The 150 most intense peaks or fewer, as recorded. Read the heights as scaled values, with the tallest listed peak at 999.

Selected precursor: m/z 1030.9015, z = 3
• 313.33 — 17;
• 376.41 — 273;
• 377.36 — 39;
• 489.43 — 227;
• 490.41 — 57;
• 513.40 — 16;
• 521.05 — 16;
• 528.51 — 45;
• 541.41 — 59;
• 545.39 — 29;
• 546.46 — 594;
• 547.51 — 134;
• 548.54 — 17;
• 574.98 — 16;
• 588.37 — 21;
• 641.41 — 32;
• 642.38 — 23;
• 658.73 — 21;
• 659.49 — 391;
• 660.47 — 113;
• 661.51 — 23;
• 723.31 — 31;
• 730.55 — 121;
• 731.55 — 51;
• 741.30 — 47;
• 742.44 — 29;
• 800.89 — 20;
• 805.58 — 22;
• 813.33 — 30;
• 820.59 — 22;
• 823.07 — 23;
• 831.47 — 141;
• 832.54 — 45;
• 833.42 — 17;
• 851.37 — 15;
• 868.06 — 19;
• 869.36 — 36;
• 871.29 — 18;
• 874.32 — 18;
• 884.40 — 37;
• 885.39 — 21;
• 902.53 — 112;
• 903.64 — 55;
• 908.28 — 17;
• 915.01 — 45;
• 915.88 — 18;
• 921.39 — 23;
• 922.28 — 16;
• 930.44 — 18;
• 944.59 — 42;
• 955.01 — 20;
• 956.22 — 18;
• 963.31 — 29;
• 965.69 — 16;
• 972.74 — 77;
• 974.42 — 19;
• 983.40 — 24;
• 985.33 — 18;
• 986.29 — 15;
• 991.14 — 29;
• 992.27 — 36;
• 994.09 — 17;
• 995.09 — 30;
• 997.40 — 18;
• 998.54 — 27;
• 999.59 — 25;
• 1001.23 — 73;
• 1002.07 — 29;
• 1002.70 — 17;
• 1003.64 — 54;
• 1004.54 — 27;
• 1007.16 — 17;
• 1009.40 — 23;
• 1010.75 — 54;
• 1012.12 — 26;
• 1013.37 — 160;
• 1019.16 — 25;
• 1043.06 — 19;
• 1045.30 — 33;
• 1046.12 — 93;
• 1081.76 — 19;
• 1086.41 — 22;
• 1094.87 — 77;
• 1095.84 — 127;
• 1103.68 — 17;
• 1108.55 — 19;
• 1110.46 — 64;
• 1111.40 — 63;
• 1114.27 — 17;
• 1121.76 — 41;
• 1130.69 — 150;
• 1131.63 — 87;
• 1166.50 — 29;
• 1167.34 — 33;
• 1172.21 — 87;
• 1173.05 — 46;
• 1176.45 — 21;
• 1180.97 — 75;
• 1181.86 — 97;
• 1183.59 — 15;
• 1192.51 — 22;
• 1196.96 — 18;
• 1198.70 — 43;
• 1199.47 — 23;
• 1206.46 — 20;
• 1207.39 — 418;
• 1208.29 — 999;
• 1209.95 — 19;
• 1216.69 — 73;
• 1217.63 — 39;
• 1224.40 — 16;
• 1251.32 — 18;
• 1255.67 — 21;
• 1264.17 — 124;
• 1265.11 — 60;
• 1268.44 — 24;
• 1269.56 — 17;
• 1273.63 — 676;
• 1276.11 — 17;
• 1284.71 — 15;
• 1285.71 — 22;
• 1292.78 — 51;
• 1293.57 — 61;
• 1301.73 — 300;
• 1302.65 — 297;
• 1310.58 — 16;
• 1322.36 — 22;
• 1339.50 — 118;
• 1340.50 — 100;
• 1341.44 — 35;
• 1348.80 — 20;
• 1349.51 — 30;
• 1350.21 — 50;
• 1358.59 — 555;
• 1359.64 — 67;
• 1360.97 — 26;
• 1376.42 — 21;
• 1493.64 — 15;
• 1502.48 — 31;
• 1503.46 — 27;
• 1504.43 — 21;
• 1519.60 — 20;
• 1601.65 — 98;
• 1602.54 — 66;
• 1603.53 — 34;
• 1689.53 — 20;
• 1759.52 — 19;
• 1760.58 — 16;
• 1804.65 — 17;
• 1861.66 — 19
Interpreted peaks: 376.41: y(1), 489.43: y(2), 546.46: y(3), 659.49: y(4), 730.55: y(5), 831.47: y(6), 902.53: y(7), 991.14: y(19)++, 541.41: b(6), 741.30: b(8), 869.36: b(9), 1110.46: b(11), 1339.50: b(14), 1601.65: b(16), 1130.69: b(24)++, 1273.63: b(27)++, 1301.73: b(28)++, 1358.59: b(29)++, 1172.21: b(25)-H2O++, 1207.39: b(26)-H2O++, 1264.17: b(27)-H2O++, 377.36: y(1) M+1, 490.41: y(2) M+1, 547.51: y(3) M+1, 660.47: y(4) M+1, 731.55: y(5) M+1, 742.44: b(8) M+1, 832.54: y(6) M+1, 903.64: y(7) M+1, 1340.50: b(14) M+1, 1602.54: b(16) M+1
Best hit: SGDAPITVQQLGTAYVSATTGAVATALGLK(+229.16)
Probability correct: 99%
Mods: a TMT 6/10/11-plex tag on K30
Elemental formula: C133[13C]4H229N34[15N]O45
Calculated monoisotopic mass: 3089.6811 Da
Mass error: +0.5 ppm
Explained intensity: 52%
Source protein: Sideroflexin-3 (Sfxn3, Q91V61)
Species: Mus musculus
Precursor neutral mass: 3089.683 Da

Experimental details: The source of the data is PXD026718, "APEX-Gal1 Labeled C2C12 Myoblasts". Source organism: Mus musculus. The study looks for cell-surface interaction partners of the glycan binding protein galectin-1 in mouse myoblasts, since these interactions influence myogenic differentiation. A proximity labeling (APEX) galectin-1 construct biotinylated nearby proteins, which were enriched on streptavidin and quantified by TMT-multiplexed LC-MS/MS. The peptides result from digestion with trypsin. MS instrument: Orbitrap Fusion | fragmentation: CID. Fragments were measured at unit resolution, so match them within 0.5 m/z.